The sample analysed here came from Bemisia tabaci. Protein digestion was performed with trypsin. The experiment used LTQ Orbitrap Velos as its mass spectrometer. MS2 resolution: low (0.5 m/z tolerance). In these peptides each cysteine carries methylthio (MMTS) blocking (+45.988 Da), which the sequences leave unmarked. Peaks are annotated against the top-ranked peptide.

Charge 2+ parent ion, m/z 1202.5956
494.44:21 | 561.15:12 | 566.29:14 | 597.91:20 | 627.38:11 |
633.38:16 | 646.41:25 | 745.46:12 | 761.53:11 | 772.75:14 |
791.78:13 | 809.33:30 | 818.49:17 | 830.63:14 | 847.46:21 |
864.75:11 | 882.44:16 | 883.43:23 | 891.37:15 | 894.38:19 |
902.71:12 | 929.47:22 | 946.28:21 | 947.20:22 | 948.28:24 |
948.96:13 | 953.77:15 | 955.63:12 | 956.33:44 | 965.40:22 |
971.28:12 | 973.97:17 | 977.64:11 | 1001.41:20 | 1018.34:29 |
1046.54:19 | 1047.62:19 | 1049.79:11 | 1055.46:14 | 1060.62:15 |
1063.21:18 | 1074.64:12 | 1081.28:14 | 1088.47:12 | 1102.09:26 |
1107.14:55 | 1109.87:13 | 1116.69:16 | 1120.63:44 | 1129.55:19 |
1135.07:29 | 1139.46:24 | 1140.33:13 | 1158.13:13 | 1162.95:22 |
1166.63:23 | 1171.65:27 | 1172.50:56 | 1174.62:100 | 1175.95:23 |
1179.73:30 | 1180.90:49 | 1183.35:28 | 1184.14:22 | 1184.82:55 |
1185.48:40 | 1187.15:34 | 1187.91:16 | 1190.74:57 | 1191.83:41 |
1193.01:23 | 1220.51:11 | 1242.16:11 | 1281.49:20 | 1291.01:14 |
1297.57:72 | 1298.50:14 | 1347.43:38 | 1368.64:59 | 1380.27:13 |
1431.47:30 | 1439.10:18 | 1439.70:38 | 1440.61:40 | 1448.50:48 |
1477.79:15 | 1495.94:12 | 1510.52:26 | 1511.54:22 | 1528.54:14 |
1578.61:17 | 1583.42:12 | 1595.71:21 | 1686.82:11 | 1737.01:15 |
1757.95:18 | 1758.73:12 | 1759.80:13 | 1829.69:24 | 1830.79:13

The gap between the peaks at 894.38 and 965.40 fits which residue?
The residue matching the gap of 71.02 is alanine (A), residue mass 71.04.

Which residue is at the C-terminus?
The residue is lysine (K).

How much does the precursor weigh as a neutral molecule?
2403.177 Da, where the mass equals 2 times (m/z − 1.00728).

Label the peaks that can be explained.
646.41 -> y6, 809.33 -> y7, 956.33 -> y8, 1055.46 -> y9, 1183.35 -> y10, 1297.57 -> y11, 1368.64 -> y12, 1439.70 -> y13, 1510.52 -> y14, 894.38 -> b8, 965.40 -> b9, 1107.14 -> b11, 1448.50 -> b14, 1595.71 -> b15, 1829.69 -> b17, 947.20 -> b9-H2O, 948.28 -> b9-NH3, 1018.34 -> b10-H2O, 1578.61 -> b15-NH3, 1298.50 -> y11 isotope, 1440.61 -> y13 isotope, 1511.54 -> y14 isotope, 1830.79 -> b17 isotope

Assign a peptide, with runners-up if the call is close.
ADQMSFTLAAANQVFYANQSVK
Reliability: secure

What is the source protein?
F-ATPase delta subunit (BEMITA_LOCUS11406, A0A9P0AJM8), residues 29 to 50.

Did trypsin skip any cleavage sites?
None.